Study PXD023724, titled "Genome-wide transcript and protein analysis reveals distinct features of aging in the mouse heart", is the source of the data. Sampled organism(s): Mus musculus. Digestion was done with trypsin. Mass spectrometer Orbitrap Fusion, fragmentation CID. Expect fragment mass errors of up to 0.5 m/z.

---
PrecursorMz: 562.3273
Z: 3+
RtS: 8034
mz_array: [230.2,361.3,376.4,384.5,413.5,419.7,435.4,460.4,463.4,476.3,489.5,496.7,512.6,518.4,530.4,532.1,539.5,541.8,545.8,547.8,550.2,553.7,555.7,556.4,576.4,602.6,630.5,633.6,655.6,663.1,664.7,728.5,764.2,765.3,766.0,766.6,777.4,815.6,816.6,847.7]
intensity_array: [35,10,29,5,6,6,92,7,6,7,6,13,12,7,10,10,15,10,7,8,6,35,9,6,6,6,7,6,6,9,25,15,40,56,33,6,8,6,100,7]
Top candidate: no reliable match
Precursor neutral mass: 1683.960 Da